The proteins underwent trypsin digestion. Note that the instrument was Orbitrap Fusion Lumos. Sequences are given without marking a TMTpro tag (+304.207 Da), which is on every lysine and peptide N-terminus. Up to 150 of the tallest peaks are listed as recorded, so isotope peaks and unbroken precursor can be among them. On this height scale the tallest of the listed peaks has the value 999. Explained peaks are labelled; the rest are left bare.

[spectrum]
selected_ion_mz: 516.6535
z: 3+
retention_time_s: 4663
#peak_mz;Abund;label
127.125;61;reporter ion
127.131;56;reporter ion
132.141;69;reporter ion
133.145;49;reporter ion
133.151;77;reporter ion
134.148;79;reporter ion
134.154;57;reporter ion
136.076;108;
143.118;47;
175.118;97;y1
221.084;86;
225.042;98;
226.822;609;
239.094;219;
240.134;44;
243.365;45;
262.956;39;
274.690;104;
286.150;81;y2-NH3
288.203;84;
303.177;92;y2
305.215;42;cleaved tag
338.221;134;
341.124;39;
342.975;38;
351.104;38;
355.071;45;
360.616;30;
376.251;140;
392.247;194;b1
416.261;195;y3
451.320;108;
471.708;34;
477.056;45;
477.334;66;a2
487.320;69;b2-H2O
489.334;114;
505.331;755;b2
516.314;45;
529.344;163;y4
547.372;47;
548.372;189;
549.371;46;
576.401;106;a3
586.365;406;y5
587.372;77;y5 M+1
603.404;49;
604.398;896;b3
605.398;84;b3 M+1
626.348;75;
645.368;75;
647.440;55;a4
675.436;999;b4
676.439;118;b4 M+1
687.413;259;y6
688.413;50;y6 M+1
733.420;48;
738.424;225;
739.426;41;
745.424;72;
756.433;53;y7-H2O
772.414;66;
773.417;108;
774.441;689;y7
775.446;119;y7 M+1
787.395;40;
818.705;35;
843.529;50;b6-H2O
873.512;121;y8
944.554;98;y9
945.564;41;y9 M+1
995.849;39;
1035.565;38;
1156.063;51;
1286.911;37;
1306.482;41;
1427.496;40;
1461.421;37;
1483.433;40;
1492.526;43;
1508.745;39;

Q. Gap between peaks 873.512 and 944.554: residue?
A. Gap of 71.042 observed, consistent with residue mass 71.037 for alanine (A).

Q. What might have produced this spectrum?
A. SLVAVSTGLLQR, near certain, 99%

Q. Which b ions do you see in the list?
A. b1, b2, b3 and b4.

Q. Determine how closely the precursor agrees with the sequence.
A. The error is +1.3 ppm, given a calculated m/z of 516.6529.

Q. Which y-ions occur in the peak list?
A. y1, y2, y3, y4, y5, y6, y7, y8 and y9.